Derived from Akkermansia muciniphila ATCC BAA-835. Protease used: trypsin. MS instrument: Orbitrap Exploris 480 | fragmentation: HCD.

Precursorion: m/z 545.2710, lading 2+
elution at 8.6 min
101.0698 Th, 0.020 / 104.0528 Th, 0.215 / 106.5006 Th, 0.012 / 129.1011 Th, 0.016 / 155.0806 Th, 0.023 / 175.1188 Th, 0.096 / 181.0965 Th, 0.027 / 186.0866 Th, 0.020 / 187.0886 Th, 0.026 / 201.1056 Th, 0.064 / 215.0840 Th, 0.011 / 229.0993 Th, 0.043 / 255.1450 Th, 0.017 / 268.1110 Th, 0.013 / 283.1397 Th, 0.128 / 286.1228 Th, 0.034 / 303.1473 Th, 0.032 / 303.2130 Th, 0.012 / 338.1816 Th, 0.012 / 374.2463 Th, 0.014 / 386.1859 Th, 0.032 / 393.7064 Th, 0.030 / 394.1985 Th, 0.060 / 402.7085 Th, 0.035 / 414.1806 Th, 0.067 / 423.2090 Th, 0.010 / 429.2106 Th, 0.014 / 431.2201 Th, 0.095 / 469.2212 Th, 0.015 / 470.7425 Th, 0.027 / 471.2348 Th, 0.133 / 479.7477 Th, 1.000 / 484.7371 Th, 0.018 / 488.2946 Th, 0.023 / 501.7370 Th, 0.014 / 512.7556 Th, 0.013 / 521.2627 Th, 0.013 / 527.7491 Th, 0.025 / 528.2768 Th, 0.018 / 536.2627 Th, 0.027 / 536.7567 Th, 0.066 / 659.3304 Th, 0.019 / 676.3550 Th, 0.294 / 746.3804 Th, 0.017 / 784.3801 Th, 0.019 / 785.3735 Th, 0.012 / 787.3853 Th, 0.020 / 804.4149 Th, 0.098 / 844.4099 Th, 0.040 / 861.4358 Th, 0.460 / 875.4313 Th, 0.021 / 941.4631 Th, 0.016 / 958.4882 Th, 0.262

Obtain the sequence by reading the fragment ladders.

Precursor m/z = 545.2710, charge = 2+, neutral mass = 1088.527 Da.

Stepping through the y ions from the C-terminus, beginning from water plus a proton (19.018):
y1 175.1188: +156.1010 = R
y2 303.2130: +128.0942 = K
y3 374.2463: +71.0333 = A
y4 488.2946: +114.0483 = N
y6 676.3550: +188.0604 = a mass that would fit G + M, or S + T
y7 804.4149: +128.0599 = Q
y8 861.4358: +57.0209 = G
y9 958.4882: +97.0524 = P
Taking the last y ion from MH+ leaves 131.05 = M

For the b series, read from the N-terminus and start from a proton (1.007):
b2 229.0993: +228.0920 = a mass that would fit D + L/I, or E + V, or M + P, or N + N
b3 286.1228: +57.0235 = G
b4 414.1806: +128.0578 = Q

The steps fix MPGQ[gap 188.0604]NAKR, where a mass stands for residues that they leave open.

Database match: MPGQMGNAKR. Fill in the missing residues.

The gap of 188.0604 is MG, calculated 188.062.
Peptide mass: 1088.522 Da (calculated).

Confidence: 99%
Assigned peaks: {"101.07": "Q immonium", "104.05": "M immonium", "155.08": "int(PG)", "175.12": "y1", "186.09": "int(GQ)", "201.11": "a2", "229.10": "b2", "268.11": "b3-H2O", "283.14": "int(PGQ)", "286.12": "b3", "303.21": "y2", "374.25": "y3", "386.19": "a4", "394.20": "y7-NH3^2", "402.71": "y7^2", "414.18": "b4", "431.22": "y8^2", "471.23": "y9-NH3^2", "479.75": "y9^2", "488.29": "y4", "536.26": "precursor-H2O^2", "536.76": "precursor-NH3^2", "659.33": "y6-NH3", "676.36": "y6", "787.39": "y7-NH3", "804.41": "y7", "844.41": "y8-NH3", "861.44": "y8", "941.46": "y9-NH3", "958.49": "y9"}